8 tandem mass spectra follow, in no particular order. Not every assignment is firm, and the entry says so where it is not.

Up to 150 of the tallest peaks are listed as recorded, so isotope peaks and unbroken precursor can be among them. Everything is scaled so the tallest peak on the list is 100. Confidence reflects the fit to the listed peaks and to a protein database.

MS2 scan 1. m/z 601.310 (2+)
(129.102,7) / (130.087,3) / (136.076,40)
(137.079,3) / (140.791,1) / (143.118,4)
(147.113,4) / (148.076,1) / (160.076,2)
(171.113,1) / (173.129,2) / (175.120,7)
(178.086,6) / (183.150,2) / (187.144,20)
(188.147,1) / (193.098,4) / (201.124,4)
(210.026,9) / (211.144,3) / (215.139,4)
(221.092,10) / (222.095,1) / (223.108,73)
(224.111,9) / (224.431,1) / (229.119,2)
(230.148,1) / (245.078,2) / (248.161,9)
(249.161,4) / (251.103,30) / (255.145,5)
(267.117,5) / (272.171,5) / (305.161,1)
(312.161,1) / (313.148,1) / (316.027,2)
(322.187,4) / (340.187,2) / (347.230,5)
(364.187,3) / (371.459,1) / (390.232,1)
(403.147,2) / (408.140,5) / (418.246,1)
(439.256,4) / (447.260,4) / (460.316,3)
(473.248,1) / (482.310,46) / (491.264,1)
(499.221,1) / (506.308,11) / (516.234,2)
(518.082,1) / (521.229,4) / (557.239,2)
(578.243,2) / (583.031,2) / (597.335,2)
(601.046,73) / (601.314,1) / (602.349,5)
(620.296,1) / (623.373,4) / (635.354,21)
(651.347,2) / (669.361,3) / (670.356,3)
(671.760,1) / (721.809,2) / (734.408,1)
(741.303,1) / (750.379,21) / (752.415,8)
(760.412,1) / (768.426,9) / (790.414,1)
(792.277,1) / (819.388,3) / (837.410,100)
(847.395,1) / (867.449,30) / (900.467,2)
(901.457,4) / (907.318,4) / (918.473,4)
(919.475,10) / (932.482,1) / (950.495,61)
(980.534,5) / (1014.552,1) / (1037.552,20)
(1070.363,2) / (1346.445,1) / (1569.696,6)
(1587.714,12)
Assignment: YGIDEYLVTK picked at isotope +1 - firm, 99%
Bonds covered: 9 of 9; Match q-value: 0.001
Fragment assignments: 129.102 = y1-H2O; 130.087 = y1-NH3; 136.076 = immonium Y; 137.079 = immonium Y isotope; 147.113 = y1; 193.098 = a2; 221.092 = b2; 222.095 = b2 isotope; 230.148 = y2-H2O; 248.161 = y2; 347.230 = y3; 408.140 = internal DEY; 460.316 = y4; 521.229 = internal IDEY; 578.243 = b5; 623.373 = y5; 734.408 = y6-H2O; 741.303 = b6; 752.415 = y6; 867.449 = y7; 980.534 = y8; 1037.552 = y9

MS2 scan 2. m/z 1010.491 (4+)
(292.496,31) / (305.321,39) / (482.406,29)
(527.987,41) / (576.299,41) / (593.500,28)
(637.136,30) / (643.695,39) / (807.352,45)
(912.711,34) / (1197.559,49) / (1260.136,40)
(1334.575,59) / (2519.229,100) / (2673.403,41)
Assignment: DWQSQAALTSGFVQPPVAPALDTFELAYNLAC(cam)GC(cam)IAR picked at isotope +1 - tentative, 50%
Fragment assignments: 576.299 = y5; 807.352 = y7; 1197.559 = y10; 1260.136 = y23++; 2519.229 = y23

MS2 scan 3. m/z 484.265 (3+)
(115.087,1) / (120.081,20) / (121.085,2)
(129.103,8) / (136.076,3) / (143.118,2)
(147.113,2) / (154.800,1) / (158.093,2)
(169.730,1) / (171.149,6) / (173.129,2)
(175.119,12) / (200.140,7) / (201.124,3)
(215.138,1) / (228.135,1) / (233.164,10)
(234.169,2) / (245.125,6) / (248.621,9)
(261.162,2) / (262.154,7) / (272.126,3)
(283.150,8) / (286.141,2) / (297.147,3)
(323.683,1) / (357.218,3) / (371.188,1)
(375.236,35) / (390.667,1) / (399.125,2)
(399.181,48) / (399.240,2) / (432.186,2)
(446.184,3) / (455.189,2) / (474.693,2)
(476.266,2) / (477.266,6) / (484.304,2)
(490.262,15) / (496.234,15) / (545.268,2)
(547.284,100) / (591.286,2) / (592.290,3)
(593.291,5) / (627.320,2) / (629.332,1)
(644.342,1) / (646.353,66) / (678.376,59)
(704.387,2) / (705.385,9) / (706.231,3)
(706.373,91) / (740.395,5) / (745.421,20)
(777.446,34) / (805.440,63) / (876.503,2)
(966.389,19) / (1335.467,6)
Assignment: C(pyrocam)VRPPIVVGDISR - fair, 70%
Fragment assignments: 158.093 = y1-NH3; 173.129 = internal IS-CO; 175.119 = y1; 201.124 = internal IS; 245.125 = y2-NH3; 248.621 = b4++; 262.154 = y2; 272.126 = internal VGD; 286.141 = internal GDI; 297.147 = b5++; 323.683 = y6++; 371.188 = a3; 375.236 = y3; 399.181 = b3; 490.262 = y4; 496.234 = b4; 547.284 = y5; 593.291 = b5; 629.332 = y6-NH3; 646.353 = y6; 678.376 = a6; 706.373 = b6; 745.421 = y7; 777.446 = a7; 805.440 = b7

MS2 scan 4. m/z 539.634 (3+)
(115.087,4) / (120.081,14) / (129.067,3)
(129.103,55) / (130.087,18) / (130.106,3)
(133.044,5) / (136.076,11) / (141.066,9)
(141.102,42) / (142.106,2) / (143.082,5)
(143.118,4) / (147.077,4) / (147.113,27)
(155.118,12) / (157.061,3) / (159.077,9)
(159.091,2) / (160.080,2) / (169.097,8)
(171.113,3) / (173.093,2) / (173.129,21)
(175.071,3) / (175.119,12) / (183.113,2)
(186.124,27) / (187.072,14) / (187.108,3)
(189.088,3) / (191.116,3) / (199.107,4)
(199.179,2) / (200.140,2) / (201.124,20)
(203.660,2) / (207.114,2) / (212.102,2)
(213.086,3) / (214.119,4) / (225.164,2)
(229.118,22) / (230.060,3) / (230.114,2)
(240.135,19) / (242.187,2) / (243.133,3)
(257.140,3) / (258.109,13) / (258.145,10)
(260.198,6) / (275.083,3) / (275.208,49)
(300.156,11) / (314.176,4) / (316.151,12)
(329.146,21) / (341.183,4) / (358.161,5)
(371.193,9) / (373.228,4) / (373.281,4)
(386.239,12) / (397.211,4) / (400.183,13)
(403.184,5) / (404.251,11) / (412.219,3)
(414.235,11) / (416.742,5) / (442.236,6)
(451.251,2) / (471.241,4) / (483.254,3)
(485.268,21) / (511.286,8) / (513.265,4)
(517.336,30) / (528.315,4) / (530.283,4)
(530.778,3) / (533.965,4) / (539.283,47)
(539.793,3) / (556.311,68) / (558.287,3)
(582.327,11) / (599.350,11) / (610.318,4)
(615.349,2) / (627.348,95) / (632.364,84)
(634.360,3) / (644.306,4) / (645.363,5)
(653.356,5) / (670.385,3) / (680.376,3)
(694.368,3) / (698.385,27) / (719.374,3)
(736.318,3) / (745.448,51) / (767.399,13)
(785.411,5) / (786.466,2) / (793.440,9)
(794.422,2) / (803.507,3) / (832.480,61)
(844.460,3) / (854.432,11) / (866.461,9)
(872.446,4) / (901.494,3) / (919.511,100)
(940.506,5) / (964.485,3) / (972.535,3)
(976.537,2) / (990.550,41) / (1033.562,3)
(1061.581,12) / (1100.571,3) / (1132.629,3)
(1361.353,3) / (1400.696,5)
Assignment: (cam)-KLDAAAASSLDLEKK - fair, 65%; or K(cam)LDAAAASSLDLEKK - speculative, 10%
Fragment assignments for the first candidate: 115.087 = internal AA-CO; 129.103 = y1-H2O; 130.087 = y1-NH3; 130.106 = y1-H2O isotope; 141.066 = internal AS-H2O; 141.102 = b2-H2O++; 143.082 = internal AA; 147.077 = internal SS-CO; 147.113 = y1; 157.061 = internal SS-H2O; 159.077 = internal AS; 160.080 = internal AS isotope; 173.129 = internal SL-CO; 175.071 = internal SS; 183.113 = internal SL-H2O; 186.124 = b1; 187.072 = internal DA; 199.107 = b3-NH3++; 201.124 = internal SL; 212.102 = internal AAS-H2O; 214.119 = internal AAA; 229.118 = internal LD; 230.114 = internal AAS; 240.135 = internal EK-H2O; 243.133 = internal LE; 258.109 = internal DAA; 258.145 = internal EK; 275.208 = y2; 300.156 = internal LDA; 314.176 = b6++; 316.151 = internal SLD; 329.146 = internal DAAA; 341.183 = b7-NH3++; 358.161 = internal DLE; 371.193 = internal LDAA; 373.228 = y6++; 386.239 = a3; 397.211 = b3-NH3; 403.184 = internal SSLD; 404.251 = y3; 414.235 = b3; 416.742 = y7++; 451.251 = y8-H2O++; 485.268 = b4; 517.336 = y4; 528.315 = a5; 533.965 = precursor-NH3+++; 556.311 = b5; 599.350 = a6; 610.318 = b6-NH3; 627.348 = b6; 632.364 = y5; 670.385 = a7; 680.376 = b7-H2O; 698.385 = b7; 745.448 = y6; 767.399 = b8-H2O; 785.411 = b8; 832.480 = y7; 854.432 = b9-H2O; 872.446 = b9; 901.494 = y8-H2O; 919.511 = y8; 972.535 = y9-H2O; 990.550 = y9; 1061.581 = y10; 1100.571 = b11; 1132.629 = y11

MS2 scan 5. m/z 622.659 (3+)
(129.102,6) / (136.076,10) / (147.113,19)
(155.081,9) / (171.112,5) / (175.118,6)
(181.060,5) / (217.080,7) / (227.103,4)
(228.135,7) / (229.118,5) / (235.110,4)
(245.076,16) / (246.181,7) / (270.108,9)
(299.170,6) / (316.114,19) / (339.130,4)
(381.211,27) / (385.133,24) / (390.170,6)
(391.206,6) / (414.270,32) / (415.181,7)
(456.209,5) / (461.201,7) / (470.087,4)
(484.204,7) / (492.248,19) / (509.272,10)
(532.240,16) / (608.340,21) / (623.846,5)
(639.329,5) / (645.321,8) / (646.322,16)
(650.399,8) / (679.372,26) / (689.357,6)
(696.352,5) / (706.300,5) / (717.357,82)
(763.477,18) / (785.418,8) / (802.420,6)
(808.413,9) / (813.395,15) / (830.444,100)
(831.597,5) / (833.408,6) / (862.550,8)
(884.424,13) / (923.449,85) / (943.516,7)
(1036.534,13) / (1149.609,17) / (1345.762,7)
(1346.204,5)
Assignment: (cam)-KPEYAALIDEAVQYAK - tentative, 45%; or KPE(cam)YAALIDEAVQYAK - speculative, 20%; or K(cam)PEYAALIDEAVQYAK - speculative, 5%
Fragment assignments for the first candidate: 129.102 = y1-H2O; 136.076 = immonium Y; 147.113 = y1; 171.112 = internal AV; 227.103 = internal PE; 228.135 = internal VQ; 229.118 = internal ID; 235.110 = internal YA; 245.076 = internal DE; 299.170 = internal AVQ; 316.114 = internal DEA; 381.211 = y3; 415.181 = internal DEAV; 461.201 = internal PEYA; 492.248 = y4-NH3; 509.272 = y4; 532.240 = internal PEYAA; 608.340 = y5; 645.321 = internal PEYAAL; 646.322 = b5; 679.372 = y6; 689.357 = a6; 717.357 = b6; 808.413 = y7; 830.444 = b7; 923.449 = y8; 943.516 = b8; 1036.534 = y9; 1149.609 = y10

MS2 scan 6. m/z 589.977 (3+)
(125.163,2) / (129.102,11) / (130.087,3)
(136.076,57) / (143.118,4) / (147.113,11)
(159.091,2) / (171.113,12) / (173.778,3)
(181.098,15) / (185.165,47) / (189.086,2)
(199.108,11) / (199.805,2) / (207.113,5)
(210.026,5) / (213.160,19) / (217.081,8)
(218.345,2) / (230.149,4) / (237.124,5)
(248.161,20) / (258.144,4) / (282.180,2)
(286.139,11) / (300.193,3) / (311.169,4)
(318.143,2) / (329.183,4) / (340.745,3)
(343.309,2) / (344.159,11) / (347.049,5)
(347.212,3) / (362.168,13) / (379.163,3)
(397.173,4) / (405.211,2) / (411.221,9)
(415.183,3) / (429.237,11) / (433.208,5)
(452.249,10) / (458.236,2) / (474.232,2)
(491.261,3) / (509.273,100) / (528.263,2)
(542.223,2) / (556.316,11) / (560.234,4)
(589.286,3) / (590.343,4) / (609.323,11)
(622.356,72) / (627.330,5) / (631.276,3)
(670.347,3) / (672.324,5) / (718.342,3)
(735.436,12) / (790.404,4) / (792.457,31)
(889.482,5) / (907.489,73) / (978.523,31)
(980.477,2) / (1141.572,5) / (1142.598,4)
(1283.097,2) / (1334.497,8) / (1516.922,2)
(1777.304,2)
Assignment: LVSEPTYAN(deam)GLIGGFTK - firm, 99%
Bonds covered: 13 of 16; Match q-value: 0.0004
Fragment assignments: 129.102 = y1-H2O; 130.087 = y1-NH3; 136.076 = immonium Y; 143.118 = internal GL-CO; 147.113 = y1; 171.113 = internal GL; 181.098 = internal PT-H2O; 185.165 = a2; 189.086 = internal SE-CO; 199.108 = internal PT; 213.160 = b2; 217.081 = internal SE; 230.149 = y2-H2O; 248.161 = y2; 282.180 = b3-H2O; 286.139 = internal N(deam)GL; 300.193 = b3; 344.159 = internal PTY-H2O; 362.168 = internal PTY; 411.221 = b4-H2O; 415.183 = internal SEPT; 429.237 = b4; 433.208 = internal PTYA; 452.249 = y4; 491.261 = y5-H2O; 509.273 = y5; 609.323 = b6-H2O; 622.356 = y6; 627.330 = b6; 670.347 = y13++; 735.436 = y7; 790.404 = b7; 792.457 = y8; 889.482 = y9-H2O; 907.489 = y9; 978.523 = y10; 1141.572 = y11

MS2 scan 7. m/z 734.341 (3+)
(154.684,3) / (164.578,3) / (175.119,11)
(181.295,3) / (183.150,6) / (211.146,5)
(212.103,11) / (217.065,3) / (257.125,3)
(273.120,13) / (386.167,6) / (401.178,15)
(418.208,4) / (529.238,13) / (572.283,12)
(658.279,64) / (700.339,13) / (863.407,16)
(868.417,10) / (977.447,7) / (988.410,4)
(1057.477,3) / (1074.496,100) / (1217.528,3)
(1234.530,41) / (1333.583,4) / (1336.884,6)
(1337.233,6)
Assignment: (cam)-SQQQEPLVC(cam)PNYQSYFR - fair, 75%
Fragment assignments: 175.119 = y1; 183.150 = internal PL-CO; 211.146 = internal PL; 212.103 = internal PN; 257.125 = internal QQ; 273.120 = b2; 386.167 = internal QQE; 401.178 = b3; 529.238 = b4; 572.283 = y4; 658.279 = b5; 700.339 = y5; 863.407 = y6; 868.417 = b7; 977.447 = y7; 1057.477 = y8-NH3; 1074.496 = y8; 1234.530 = y9

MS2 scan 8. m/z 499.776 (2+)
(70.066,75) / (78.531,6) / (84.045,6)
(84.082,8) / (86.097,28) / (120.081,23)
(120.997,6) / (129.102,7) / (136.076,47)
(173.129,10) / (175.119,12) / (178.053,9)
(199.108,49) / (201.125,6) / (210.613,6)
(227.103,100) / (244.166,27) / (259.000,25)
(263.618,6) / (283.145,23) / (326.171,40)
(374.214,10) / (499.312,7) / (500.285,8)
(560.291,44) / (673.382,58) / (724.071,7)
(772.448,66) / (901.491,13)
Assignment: PEVLWAQR - firm, 99%
Bonds covered: 6 of 7; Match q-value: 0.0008
Fragment assignments: 70.066 = immonium P; 84.045 = immonium E-H2O; 86.097 = immonium L/I; 175.119 = y1; 199.108 = a2; 227.103 = b2; 326.171 = b3; 374.214 = y3; 560.291 = y4; 673.382 = y5; 772.448 = y6; 901.491 = y7

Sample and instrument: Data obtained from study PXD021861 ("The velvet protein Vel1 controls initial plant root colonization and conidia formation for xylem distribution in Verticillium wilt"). Derived from Verticillium dahliae JR2. The study characterises the four velvet proteins of the plant-pathogenic fungus Verticillium dahliae (Vel1, Vel2, Vel3, Vos1) in development, secondary metabolism and tomato infection. For the proteomics part, GFP-tagged velvet proteins were affinity-purified from vegetative mycelium with GFP-Trap beads and compared with free GFP and wild-type controls to find interaction partners. The proteins were cleaved with trypsin. Source instrument: Q Exactive HF. Processing: isotope clusters collapsed and converted to charge 1; other peaks left as measured.